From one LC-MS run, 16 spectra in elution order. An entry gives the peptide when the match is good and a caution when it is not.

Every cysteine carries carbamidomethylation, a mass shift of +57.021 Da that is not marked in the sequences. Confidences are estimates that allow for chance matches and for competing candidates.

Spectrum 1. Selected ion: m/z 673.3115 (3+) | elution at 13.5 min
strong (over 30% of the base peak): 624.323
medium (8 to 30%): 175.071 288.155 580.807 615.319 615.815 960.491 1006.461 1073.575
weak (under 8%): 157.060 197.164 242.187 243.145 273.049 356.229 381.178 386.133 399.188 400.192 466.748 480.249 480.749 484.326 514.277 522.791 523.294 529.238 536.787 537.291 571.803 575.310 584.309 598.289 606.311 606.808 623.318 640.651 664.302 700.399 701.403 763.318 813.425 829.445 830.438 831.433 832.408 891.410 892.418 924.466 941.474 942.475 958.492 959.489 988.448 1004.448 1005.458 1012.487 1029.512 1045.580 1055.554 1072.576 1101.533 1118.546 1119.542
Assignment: no confident match
Neutral mass: 2016.913 Da

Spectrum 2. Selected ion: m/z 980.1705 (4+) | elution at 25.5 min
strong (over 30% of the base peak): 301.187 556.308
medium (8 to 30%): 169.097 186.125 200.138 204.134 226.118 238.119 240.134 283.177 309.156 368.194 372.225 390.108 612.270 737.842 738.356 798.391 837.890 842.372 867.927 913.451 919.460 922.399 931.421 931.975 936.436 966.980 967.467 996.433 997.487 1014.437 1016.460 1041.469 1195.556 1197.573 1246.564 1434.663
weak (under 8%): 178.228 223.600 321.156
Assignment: AKPAAQSEEETATS[+79.9663]PAAS[+79.9663]PTPQSAERS[+79.9663]PSQEPSAPGK, unlikely; else AKPAAQSEEETATS[+79.9663]PAAS[+79.9663]PTPQS[+79.9663]AERSPSQEPSAPGK, unlikely; else AKPAAQS[+79.9663]EEETATSPAAS[+79.9663]PTPQSAERS[+79.9663]PSQEPSAPGK, unlikely; else AKPAAQS[+79.9663]EEETATS[+79.9663]PAASPTPQSAERS[+79.9663]PSQEPSAPGK, unlikely
Localization is not certain.
Neutral mass: 3916.653 Da
Marked peaks, assuming the first: 186.125 (y2-H2O) | 200.138 (b2) | 204.134 (y2) | 226.118 (int(APG)) | 240.134 (int(PAA)) | 283.177 (y3-H2O) | 301.187 (y3) | 368.194 (int(PAAQ)) | 372.225 (y4) | 556.308 (y6) | 867.927 (y17-H3PO4²⁺) | 966.980 (y19-H3PO4²⁺) | 997.487 (y10) | 1041.469 (b10) | 1195.556 (b12-H2O)

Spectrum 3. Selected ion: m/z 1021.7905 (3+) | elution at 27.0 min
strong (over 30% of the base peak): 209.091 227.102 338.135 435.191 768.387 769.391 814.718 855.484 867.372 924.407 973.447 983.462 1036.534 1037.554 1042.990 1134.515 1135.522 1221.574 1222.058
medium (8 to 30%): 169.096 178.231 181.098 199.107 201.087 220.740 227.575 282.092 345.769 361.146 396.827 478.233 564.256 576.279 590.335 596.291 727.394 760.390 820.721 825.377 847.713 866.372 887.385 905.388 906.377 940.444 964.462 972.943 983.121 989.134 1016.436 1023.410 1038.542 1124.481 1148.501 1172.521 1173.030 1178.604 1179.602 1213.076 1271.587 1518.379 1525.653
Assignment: EPEPAPPYHS[+79.9663]PEDSRDHADKHGCIIK isolated at M+1, unlikely; else EPEPAPPY[+79.9663]HSPEDSRDHADKHGCIIK isolated at M+1, unlikely; else EPEPAPPYHSPEDS[+79.9663]RDHADKHGCIIK isolated at M+1, unlikely
Localization is not certain.
Neutral mass: 3062.350 Da (M+1 peak)
Marked peaks, assuming the first: 199.107 (a2) | 209.091 (b2-H2O) | 227.102 (b2) | 338.135 (b3-H2O) | 435.191 (b4-H2O) | 590.335 (y5) | 727.394 (y6) | 760.390 (y13-NH3²⁺) | 855.484 (y7) | 1173.030 (y19²⁺) | 1178.604 (y10) | 1179.602 (y10 M+1)

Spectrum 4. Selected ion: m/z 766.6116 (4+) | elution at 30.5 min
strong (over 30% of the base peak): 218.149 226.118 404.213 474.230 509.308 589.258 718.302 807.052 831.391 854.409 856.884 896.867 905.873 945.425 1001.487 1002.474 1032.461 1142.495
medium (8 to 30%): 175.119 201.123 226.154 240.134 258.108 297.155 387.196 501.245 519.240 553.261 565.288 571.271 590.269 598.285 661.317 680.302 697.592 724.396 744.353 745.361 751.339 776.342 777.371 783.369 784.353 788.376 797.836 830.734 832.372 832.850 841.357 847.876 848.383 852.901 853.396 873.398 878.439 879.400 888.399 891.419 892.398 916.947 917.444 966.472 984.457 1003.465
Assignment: TEGLVFAQDLKGPSSQEDESGGLEDSPDR, probable
Modifications: none; Chemical formula: C127H199N35O53; Intensity explained: 20%; Bonds covered: 9 of 28; Neutral mass: 3062.417 Da
Marked peaks: 175.119 (y1) | 387.196 (y3) | 474.230 (y4) | 589.258 (y5) | 718.302 (y6) | 831.391 (y7) | 888.399 (y8) | 945.425 (y9) | 1032.461 (y10)

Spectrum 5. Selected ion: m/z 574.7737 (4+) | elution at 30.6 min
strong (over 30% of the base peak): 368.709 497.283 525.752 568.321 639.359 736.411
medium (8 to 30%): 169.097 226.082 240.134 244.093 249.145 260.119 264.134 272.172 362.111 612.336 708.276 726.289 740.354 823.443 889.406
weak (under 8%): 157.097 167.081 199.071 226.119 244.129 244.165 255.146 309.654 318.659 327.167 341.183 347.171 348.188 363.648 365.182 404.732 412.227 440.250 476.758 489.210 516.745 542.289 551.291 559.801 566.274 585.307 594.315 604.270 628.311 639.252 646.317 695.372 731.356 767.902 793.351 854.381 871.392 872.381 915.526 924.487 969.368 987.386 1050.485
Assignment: no peptide assigned
Neutral mass: 2295.066 Da

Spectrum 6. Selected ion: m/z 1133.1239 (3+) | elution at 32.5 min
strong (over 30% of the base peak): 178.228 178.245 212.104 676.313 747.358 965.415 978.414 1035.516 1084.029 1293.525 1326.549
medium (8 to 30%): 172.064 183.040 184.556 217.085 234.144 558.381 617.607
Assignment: EGAS[+79.9663]SSEPNVSDYNSDNAAKADEACAPDTESK isolated at M+1, unlikely; else EGASS[+79.9663]SEPNVSDYNSDNAAKADEACAPDTESK isolated at M+1, unlikely; else EGASSSEPNVSDYNS[+79.9663]DNAAKADEACAPDTESK isolated at M+1, unlikely; else EGASSSEPNVS[+79.9663]DYNSDNAAKADEACAPDTESK isolated at M+1, unlikely
Localization is not certain.
Neutral mass: 3396.350 Da (M+1 peak)
Marked peaks, assuming the first: 212.104 (int(PN)) | 234.144 (y2) | 676.313 (y6) | 747.358 (y7) | 978.414 (y9) | 1293.525 (y12) | 1326.549 (y25-NH3²⁺)

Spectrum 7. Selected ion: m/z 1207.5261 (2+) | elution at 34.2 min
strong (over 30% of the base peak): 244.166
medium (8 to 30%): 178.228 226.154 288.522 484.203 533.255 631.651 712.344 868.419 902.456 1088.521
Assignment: QKEDVEGVGTS[+79.9663]DGEGAAGLSSDPK isolated at M+1, unlikely; else QKEDVEGVGT[+79.9663]SDGEGAAGLSSDPK isolated at M+1, unlikely
Localization is not certain.
Neutral mass: 2413.038 Da (M+1 peak)
Marked peaks, assuming the first: 226.154 (y2-H2O) | 244.166 (y2) | 484.203 (b4-NH3) | 533.255 (y5) | 868.419 (b8-NH3) | 902.456 (y10) | 1088.521 (y12)

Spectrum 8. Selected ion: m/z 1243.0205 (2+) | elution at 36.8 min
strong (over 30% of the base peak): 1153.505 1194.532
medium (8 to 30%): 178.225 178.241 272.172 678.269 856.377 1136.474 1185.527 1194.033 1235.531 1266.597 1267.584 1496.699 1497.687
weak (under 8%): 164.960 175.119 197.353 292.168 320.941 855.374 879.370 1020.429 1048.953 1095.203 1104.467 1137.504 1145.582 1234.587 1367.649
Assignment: KYS[+79.9663]N[+0.9840]SDNVETIPNSGHMEEPR, likely; else KYS[+79.9663]NSDN[+0.9840]VETIPNSGHMEEPR, unlikely
Neutral mass: 2484.026 Da
Marked peaks, assuming the first: 175.119 (y1) | 272.172 (y2) | 292.168 (b2) | 678.269 (b6-H3PO4) | 855.374 (y7) | 1020.429 (b9-H3PO4) | 1136.474 (y10-NH3) | 1153.505 (y10) | 1194.033 (parent-H3PO4²⁺) | 1194.532 (parent-H3PO4²⁺ M+1) | 1266.597 (y11) | 1367.649 (y12) | 1496.699 (y13)

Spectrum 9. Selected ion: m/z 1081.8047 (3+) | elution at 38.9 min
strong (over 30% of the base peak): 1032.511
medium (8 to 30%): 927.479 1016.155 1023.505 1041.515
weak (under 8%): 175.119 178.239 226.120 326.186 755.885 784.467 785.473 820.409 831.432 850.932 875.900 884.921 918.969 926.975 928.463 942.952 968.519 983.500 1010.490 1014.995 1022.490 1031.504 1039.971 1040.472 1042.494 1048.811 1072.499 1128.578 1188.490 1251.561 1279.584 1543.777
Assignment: RIQVQEVDGS[+79.9663]S[+79.9663]DEEPERPAEASATSAPAR isolated at M+1, probable
Modifications: phosphorylation on S10 and phosphorylation on S11; Chemical formula: C125H206N40O57P2; Intensity explained: 53%; Bonds covered: 8 of 28; Neutral mass: 3242.392 Da (M+1 peak)
Marked peaks: 175.119 (y1) | 326.186 (y3-NH3) | 755.885 (y15²⁺) | 820.409 (y16²⁺) | 831.432 (y9) | 884.921 (y17²⁺) | 968.519 (b8) | 1031.504 (y11) | 1032.511 (y11 M+1) | 1048.811 (parent-H3PO4³⁺) | 1128.578 (y12)

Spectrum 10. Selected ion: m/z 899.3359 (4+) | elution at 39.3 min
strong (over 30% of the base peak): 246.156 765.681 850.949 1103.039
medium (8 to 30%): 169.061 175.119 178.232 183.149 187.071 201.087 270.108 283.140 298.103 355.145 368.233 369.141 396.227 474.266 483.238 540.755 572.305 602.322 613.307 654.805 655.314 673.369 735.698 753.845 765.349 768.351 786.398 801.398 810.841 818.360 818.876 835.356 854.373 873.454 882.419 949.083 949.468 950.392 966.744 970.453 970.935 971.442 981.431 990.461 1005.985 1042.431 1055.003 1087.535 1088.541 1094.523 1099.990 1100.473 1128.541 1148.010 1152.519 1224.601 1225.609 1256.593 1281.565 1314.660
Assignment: EGEAAGGDHETES[+79.9663]TS[+79.9663]DKET[+79.9663]DIDDRYGDLDAR, unlikely; else EGEAAGGDHET[+79.9663]ESTS[+79.9663]DKET[+79.9663]DIDDRYGDLDAR, unlikely; else EGEAAGGDHET[+79.9663]ES[+79.9663]TSDKET[+79.9663]DIDDRYGDLDAR, unlikely; else EGEAAGGDHETES[+79.9663]T[+79.9663]SDKET[+79.9663]DIDDRYGDLDAR, unlikely
Localization is not certain.
Neutral mass: 3593.314 Da
Marked peaks, assuming the first: 169.061 (b2-H2O) | 175.119 (y1) | 187.071 (b2) | 246.156 (y2) | 298.103 (b3-H2O) | 369.141 (b4-H2O) | 474.266 (y4) | 483.238 (y8²⁺) | 540.755 (y9²⁺) | 654.805 (y11²⁺) | 753.845 (y13-H3PO4²⁺) | 818.360 (y14-H3PO4²⁺) | 882.419 (y15-H3PO4²⁺)

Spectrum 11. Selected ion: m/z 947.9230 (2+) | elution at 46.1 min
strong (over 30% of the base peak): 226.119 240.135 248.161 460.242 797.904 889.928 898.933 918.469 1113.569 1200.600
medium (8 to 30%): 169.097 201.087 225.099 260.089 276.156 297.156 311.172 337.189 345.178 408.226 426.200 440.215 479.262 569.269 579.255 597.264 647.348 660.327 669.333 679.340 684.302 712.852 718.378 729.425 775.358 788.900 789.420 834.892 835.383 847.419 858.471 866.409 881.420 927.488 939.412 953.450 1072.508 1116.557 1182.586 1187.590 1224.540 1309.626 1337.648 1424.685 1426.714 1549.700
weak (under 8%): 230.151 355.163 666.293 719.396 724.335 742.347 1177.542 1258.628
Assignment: SN[+0.9840]GLSHS[+79.9663]WSERIPDTK, probable
Modifications: deamidation on N2 and phosphorylation on S7; Chemical formula: C77H120N23O31P; Intensity explained: 46%; Bonds covered: 6 of 15; Neutral mass: 1893.831 Da
Marked peaks: 225.099 (int(SH)) | 230.151 (y2-H2O) | 248.161 (y2) | 260.089 (b3) | 345.178 (y3-H2O) | 355.163 (b4-H2O) | 460.242 (y4) | 569.269 (a6) | 579.255 (b6-H2O) | 597.264 (b6) | 669.333 (y11-H3PO4²⁺) | 712.852 (y12-H3PO4²⁺) | 729.425 (y6) | 775.358 (b14-H3PO4²⁺) | 797.904 (y14-H3PO4²⁺) | 858.471 (y7) | 898.933 (parent-H3PO4²⁺) | 927.488 (y8-H2O) | 939.412 (parent-NH3²⁺) | 1113.569 (y9-H2O) | 1200.600 (y10-H3PO4) | 1224.540 (b11-H3PO4) | 1424.685 (y12-H3PO4) | 1549.700 (b14-H3PO4)

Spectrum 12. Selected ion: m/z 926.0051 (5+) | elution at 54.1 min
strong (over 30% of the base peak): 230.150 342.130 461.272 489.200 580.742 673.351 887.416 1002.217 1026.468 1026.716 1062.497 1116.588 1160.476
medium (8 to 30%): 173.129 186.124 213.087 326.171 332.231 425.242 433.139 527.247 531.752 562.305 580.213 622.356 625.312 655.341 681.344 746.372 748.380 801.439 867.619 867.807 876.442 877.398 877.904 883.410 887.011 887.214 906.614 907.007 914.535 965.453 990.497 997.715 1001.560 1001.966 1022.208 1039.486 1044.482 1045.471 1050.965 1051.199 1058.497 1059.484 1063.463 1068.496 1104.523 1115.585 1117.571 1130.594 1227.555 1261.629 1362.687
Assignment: VT[+79.9663]KPDLVHQEAVDKEES[+79.9663]YESSGEHES[+79.9663]LTMESLKPDEGKK, unlikely; else VT[+79.9663]KPDLVHQEAVDKEESYES[+79.9663]SGEHES[+79.9663]LTMESLKPDEGKK, unlikely; else VT[+79.9663]KPDLVHQEAVDKEES[+79.9663]YES[+79.9663]SGEHESLTMESLKPDEGKK, unlikely; else VT[+79.9663]KPDLVHQEAVDKEESYESS[+79.9663]GEHES[+79.9663]LTMESLKPDEGKK, unlikely
Localization is not certain.
Neutral mass: 4624.989 Da
Marked peaks, assuming the first: 326.171 (int(PDL)) | 332.231 (y3) | 342.130 (int(PDE)) | 461.272 (y4) | 527.247 (int(PDEGK)) | 655.341 (y6-H2O) | 673.351 (y6) | 801.439 (y7) | 877.398 (y15-H2O²⁺) | 877.904 (y15-NH3²⁺) | 914.535 (y8) | 1001.560 (y9) | 1130.594 (y10) | 1227.555 (b10) | 1261.629 (y11) | 1362.687 (y12)

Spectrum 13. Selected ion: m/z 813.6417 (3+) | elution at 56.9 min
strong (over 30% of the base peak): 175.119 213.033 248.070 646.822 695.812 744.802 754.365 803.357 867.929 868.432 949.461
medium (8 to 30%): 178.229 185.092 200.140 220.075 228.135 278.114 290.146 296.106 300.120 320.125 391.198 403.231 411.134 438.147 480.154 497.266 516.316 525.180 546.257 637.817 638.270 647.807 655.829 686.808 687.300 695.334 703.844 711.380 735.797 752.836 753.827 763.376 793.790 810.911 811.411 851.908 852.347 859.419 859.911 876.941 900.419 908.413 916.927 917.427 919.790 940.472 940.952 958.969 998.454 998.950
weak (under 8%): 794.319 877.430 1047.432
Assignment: SCYNLTNPS[+79.9663]DS[+79.9663]GRGS[+79.9663]SLLDR, unlikely; else SCYNLTNPS[+79.9663]DSGRGS[+79.9663]S[+79.9663]LLDR, unlikely; else SCYNLTNPS[+79.9663]DS[+79.9663]GRGSS[+79.9663]LLDR, unlikely; else SCYNLTNPSDS[+79.9663]GRGS[+79.9663]S[+79.9663]LLDR, unlikely
Localization is not certain.
Neutral mass: 2437.903 Da
Marked peaks, assuming the first: 175.119 (y1) | 220.075 (a2) | 248.070 (b2) | 290.146 (y2) | 391.198 (int(YNL)) | 403.231 (y3) | 411.134 (b3) | 438.147 (int(CYN)) | 516.316 (y4) | 525.180 (b4) | 638.270 (b5) | 744.802 (y13-H3PO4²⁺) | 793.790 (y13²⁺) | 852.347 (y15-H3PO4²⁺) | 1047.432 (y18-H3PO4²⁺)

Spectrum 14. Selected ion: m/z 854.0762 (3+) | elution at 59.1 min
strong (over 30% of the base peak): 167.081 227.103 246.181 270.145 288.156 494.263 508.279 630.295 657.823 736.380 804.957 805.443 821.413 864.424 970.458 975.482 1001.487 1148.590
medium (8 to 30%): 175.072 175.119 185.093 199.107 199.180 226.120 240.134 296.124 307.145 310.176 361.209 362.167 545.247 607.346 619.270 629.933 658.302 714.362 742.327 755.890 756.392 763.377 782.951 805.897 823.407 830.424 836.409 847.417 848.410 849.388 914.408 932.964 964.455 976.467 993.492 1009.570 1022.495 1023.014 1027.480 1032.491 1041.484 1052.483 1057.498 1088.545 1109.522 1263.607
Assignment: SSILESPKKCS[+79.9663]N[+0.9840]GVQQEVFDVK, possible; else SSILESPKKCS[+79.9663]NGVQQ[+0.9840]EVFDVK, unlikely; else SSILESPKKCS[+79.9663]NGVQ[+0.9840]QEVFDVK, unlikely; else SSILES[+79.9663]PKKCSNGVQQEVFDVK isolated at M+1, unlikely
Neutral mass: 2559.207 Da
Marked peaks, assuming the first: 175.072 (b2) | 246.181 (y2) | 270.145 (b3-H2O) | 288.156 (b3) | 361.209 (y3) | 508.279 (y4) | 607.346 (y5) | 657.823 (b12-H3PO4²⁺) | 714.362 (b7) | 736.380 (y6) | 821.413 (parent-H3PO4³⁺) | 847.417 (y7-NH3) | 848.410 (parent-NH3³⁺) | 975.482 (y8-NH3) | 1148.590 (y10) | 1263.607 (y11)

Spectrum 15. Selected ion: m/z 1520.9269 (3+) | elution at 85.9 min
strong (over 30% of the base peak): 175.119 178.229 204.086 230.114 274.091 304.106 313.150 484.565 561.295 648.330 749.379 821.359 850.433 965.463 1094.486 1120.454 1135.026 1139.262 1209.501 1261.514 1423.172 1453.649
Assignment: not identified
Neutral mass: 4559.759 Da

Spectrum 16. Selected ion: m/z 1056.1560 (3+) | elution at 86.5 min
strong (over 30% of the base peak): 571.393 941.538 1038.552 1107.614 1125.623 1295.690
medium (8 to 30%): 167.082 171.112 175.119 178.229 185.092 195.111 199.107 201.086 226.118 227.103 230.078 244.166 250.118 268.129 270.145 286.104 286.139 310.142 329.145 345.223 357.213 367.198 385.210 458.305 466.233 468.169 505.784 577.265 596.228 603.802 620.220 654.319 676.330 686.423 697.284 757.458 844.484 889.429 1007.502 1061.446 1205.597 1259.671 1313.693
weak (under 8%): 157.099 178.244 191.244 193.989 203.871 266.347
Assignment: DTSSNDIN[+0.9840]GGVEPTPS[+79.9663]TVSTPSPSADLLGLR isolated at M+1, likely; else DTSSNDINGGVEPTPSTVSTPS[+79.9663]PSADLLGLR isolated at M+2, unlikely
Neutral mass: 3165.446 Da (M+1 peak)
Marked peaks, assuming the first: 157.099 (int(GV)) | 167.082 (int(PS-H2O)) | 171.112 (int(LG)) | 175.119 (y1) | 185.092 (int(PS)) | 199.107 (int(PT)) | 227.103 (int(EP)) | 230.078 (int(ND)) | 286.104 (b3-H2O) | 286.139 (int(IN[+0.9840]G)) | 329.145 (int(N[+0.9840]GGV)) | 345.223 (y3) | 385.210 (int(VSTP)) | 458.305 (y4) | 505.784 (y10-H2O²⁺) | 571.393 (y5) | 620.220 (b6) | 686.423 (y6) | 757.458 (y7) | 844.484 (y8) | 889.429 (y17²⁺) | 941.538 (y9) | 1061.446 (b11) | 1107.614 (y11-H2O) | 1125.623 (y11) | 1295.690 (y13-H2O) | 1313.693 (y13)

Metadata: Source species: Mus musculus. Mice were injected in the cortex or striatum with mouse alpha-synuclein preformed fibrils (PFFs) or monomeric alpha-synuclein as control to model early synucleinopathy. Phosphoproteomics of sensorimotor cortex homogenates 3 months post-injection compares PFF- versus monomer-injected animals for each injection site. Recorded for this sample: strain: C57; material: sensorimotor cortex homogenate; treatment: monomeric alpha-synuclein (control); time: 3 months post-injection; extract: phosphopeptide enrichment (PolyMAC). Proteins were proteolysed with trypsin. Instrument = Orbitrap Fusion Lumos; fragmentation = HCD.